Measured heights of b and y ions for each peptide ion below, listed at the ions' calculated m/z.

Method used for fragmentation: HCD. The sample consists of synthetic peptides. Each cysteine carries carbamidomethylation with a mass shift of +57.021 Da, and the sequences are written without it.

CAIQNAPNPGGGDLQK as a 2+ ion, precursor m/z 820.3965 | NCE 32
{147.11, 4.0%} [y1]
{232.08, 54.0%} [b2]
{275.17, 3.0%} [y2]
{345.16, 39.0%} [b3]
{388.26, 6.0%} [y3]
{473.22, 9.0%} [b4]
{491.75, 3.0%} [y10++]
{503.28, 3.0%} [y4]
{560.30, 5.0%} [y5]
{587.26, 4.0%} [b5]
{617.33, 8.0%} [y6]
{658.30, 13.0%} [b6]
{674.35, 5.0%} [y7]
{771.40, 81.0%} [y8]
{885.44, 9.0%} [y9]
{982.50, 100.0%} [y10]
{1023.47, 2.0%} [b10]
{1053.53, 27.0%} [y11]
{1167.58, 19.0%} [y12]
{1295.63, 7.0%} [y13]
{1408.72, 4.0%} [y14]

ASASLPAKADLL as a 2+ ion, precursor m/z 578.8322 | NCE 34
{132.10, 45.0%} [y1]
{159.08, 31.0%} [b2]
{230.11, 10.0%} [b3]
{245.19, 14.0%} [y2]
{317.15, 20.0%} [b4]
{360.21, 1.0%} [y3]
{364.22, 13.0%} [y7++]
{399.23, 2.0%} [b9++]
{420.76, 2.0%} [y8++]
{430.23, 6.0%} [b5]
{456.74, 3.0%} [b10++]
{464.28, 2.0%} [y9++]
{527.28, 5.0%} [b6]
{559.34, 22.0%} [y5]
{630.38, 7.0%} [y6]
{727.43, 100.0%} [y7]
{797.45, 4.0%} [b9]
{840.52, 7.0%} [y8]
{912.48, 25.0%} [b10]
{927.55, 6.0%} [y9]
{998.59, 3.0%} [y10]
{1025.56, 5.0%} [b11]

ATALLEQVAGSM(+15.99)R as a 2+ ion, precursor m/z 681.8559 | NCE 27
{173.09, 7.0%} [b2]
{175.12, 5.0%} [y1]
{244.13, 29.0%} [b3]
{322.15, 6.0%} [y2]
{357.21, 51.0%} [b4]
{382.69, 2.0%} [y7++]
{409.19, 11.0%} [y3]
{447.21, 3.0%} [y8++]
{466.21, 68.0%} [y4]
{470.30, 22.0%} [b5]
{503.75, 6.0%} [y9++]
{537.24, 79.0%} [y5]
{560.29, 8.0%} [y10++]
{595.81, 5.0%} [y11++]
{599.34, 12.0%} [b6]
{636.31, 44.0%} [y6]
{727.40, 11.0%} [b7]
{764.37, 58.0%} [y7]
{826.47, 12.0%} [b8]
{893.41, 100.0%} [y8]
{897.50, 7.0%} [b9]
{954.53, 1.0%} [b10]
{1006.50, 63.0%} [y9]
{1119.58, 10.0%} [y10]
{1190.62, 7.0%} [y11]

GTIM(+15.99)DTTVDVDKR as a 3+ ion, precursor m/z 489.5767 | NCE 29
{152.11, 4.0%} [y2++]
{159.08, 20.0%} [b2]
{175.12, 10.0%} [y1]
{259.16, 11.0%} [y4++]
{272.16, 4.0%} [b3]
{303.21, 56.0%} [y2]
{316.67, 11.0%} [y5++]
{366.21, 11.0%} [y6++]
{416.73, 11.0%} [y7++]
{418.24, 19.0%} [y3]
{467.25, 15.0%} [y8++]
{517.31, 19.0%} [y4]
{524.77, 34.0%} [y9++]
{598.28, 100.0%} [y10++]
{632.34, 71.0%} [y5]
{654.83, 35.0%} [y11++]
{731.40, 26.0%} [y6]
{832.45, 22.0%} [y7]
{933.50, 12.0%} [y8]
{1048.53, 16.0%} [y9]

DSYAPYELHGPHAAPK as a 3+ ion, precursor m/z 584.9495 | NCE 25
{147.11, 2.0%} [y1]
{203.07, 5.0%} [b2]
{244.17, 12.0%} [y2]
{315.20, 3.0%} [y3]
{366.13, 16.0%} [b3]
{437.17, 9.0%} [b4]
{528.78, 3.0%} [y10++]
{610.31, 5.0%} [y11++]
{620.35, 2.0%} [y6]
{658.84, 100.0%} [y12++]
{677.37, 7.0%} [y7]
{694.36, 45.0%} [y13++]
{775.89, 16.0%} [y14++]
{814.43, 5.0%} [y8]
{819.41, 2.0%} [y15++]
{927.52, 2.0%} [y9]

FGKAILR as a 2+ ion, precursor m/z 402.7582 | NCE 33
{175.12, 31.0%} [y1]
{205.10, 5.0%} [b2]
{288.20, 9.0%} [y2]
{300.71, 11.0%} [y5++]
{329.22, 17.0%} [y6++]
{333.19, 3.0%} [b3]
{401.29, 25.0%} [y3]
{404.23, 7.0%} [b4]
{472.32, 100.0%} [y4]
{517.31, 2.0%} [b5]
{600.42, 20.0%} [y5]
{657.44, 54.0%} [y6]

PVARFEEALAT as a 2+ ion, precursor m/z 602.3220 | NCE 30
{120.07, 24.0%} [y1]
{191.10, 25.0%} [y2]
{197.13, 5.0%} [b2]
{268.17, 2.0%} [b3]
{286.17, 6.0%} [b5++]
{304.19, 1.0%} [y3]
{350.69, 3.0%} [b6++]
{415.21, 23.0%} [b7++]
{424.27, 3.0%} [b4]
{450.73, 100.0%} [b8++]
{507.27, 16.0%} [b9++]
{542.79, 4.0%} [b10++]
{571.34, 1.0%} [b5]
{633.31, 1.0%} [y6]
{700.38, 5.0%} [b6]
{829.42, 16.0%} [b7]
{900.46, 82.0%} [b8]
{1007.52, 4.0%} [y9]
{1013.54, 49.0%} [b9]
{1084.58, 11.0%} [b10]
{1106.58, 1.0%} [y10]

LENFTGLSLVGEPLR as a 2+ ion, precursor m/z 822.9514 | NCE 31
{175.12, 17.0%} [y1]
{243.13, 36.0%} [b2]
{288.20, 3.0%} [y2]
{357.18, 36.0%} [b3]
{385.26, 43.0%} [y3]
{492.30, 2.0%} [y9++]
{504.25, 7.0%} [b4]
{514.30, 7.0%} [y4]
{571.32, 59.0%} [y5]
{605.29, 4.0%} [b5]
{662.31, 6.0%} [b6]
{670.39, 39.0%} [y6]
{775.40, 3.0%} [b7]
{783.47, 29.0%} [y7]
{862.43, 3.0%} [b8]
{870.50, 79.0%} [y8]
{975.51, 2.0%} [b9]
{983.59, 25.0%} [y9]
{1040.61, 100.0%} [y10]
{1141.66, 87.0%} [y11]
{1288.73, 26.0%} [y12]
{1402.77, 22.0%} [y13]
{1531.81, 2.0%} [y14]

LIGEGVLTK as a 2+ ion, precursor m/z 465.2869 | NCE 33
{147.11, 8.0%} [y1]
{227.18, 10.0%} [b2]
{248.16, 17.0%} [y2]
{284.20, 1.0%} [b3]
{361.24, 20.0%} [y3]
{460.31, 2.0%} [y4]
{517.33, 12.0%} [y5]
{646.38, 5.0%} [y6]
{703.40, 100.0%} [y7]
{816.48, 16.0%} [y8]

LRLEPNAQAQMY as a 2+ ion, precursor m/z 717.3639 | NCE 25
{182.08, 32.0%} [y1]
{270.19, 7.0%} [b2]
{313.12, 93.0%} [y2]
{362.21, 3.0%} [b6++]
{383.28, 4.0%} [b3]
{397.73, 22.0%} [b7++]
{441.18, 16.0%} [y3]
{461.76, 58.0%} [b8++]
{497.28, 100.0%} [b9++]
{512.22, 9.0%} [y4]
{512.32, 78.0%} [b4]
{561.31, 92.0%} [b10++]
{626.83, 85.0%} [b11++]
{640.28, 5.0%} [y5]
{711.31, 2.0%} [y6]
{723.41, 17.0%} [b6]
{794.45, 30.0%} [b7]
{993.55, 48.0%} [b9]
{1121.61, 89.0%} [b10]
{1252.65, 9.0%} [b11]

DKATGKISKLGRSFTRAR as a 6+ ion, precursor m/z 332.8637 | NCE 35
{175.12, 30.0%} [y1]
{201.63, 1.0%} [y3++]
{244.13, 7.0%} [b2]
{246.16, 10.0%} [y2]
{252.16, 3.0%} [y4++]
{298.51, 2.0%} [y7+++]
{315.17, 7.0%} [b3]
{317.51, 70.0%} [y8+++]
{325.69, 4.0%} [y5++]
{355.21, 100.0%} [y9+++]
{369.21, 17.0%} [y6++]
{397.91, 20.0%} [y10+++]
{401.23, 2.0%} [b8++]
{426.92, 92.0%} [y11+++]
{447.26, 2.0%} [y7++]
{464.61, 49.0%} [y12+++]
{465.27, 15.0%} [b9++]
{475.77, 6.0%} [y8++]
{503.30, 3.0%} [y4]
{507.31, 2.0%} [y13+++]
{526.32, 5.0%} [y14+++]
{532.31, 11.0%} [y9++]
{596.36, 5.0%} [y10++]
{601.33, 3.0%} [b6]
{639.87, 15.0%} [y11++]
{696.42, 2.0%} [y12++]

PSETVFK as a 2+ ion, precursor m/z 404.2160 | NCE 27
{147.11, 17.0%} [y1]
{185.09, 10.0%} [b2]
{294.18, 26.0%} [y2]
{314.13, 6.0%} [b3]
{393.25, 4.0%} [y3]
{415.18, 8.0%} [b4]
{494.30, 10.0%} [y4]
{514.25, 6.0%} [b5]
{623.34, 17.0%} [y5]
{661.32, 1.0%} [b6]
{710.37, 100.0%} [y6]

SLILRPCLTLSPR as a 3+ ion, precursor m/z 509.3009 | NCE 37
{175.12, 23.0%} [y1]
{201.12, 19.0%} [b2]
{272.17, 7.0%} [y2]
{314.21, 4.0%} [b3]
{359.20, 6.0%} [y3]
{472.29, 6.0%} [y4]
{550.31, 12.0%} [y9++]
{573.34, 8.0%} [y5]
{606.85, 49.0%} [y10++]
{663.39, 100.0%} [y11++]
{686.42, 4.0%} [y6]
{719.93, 3.0%} [y12++]
{943.50, 28.0%} [y8]
{1054.61, 5.0%} [b9]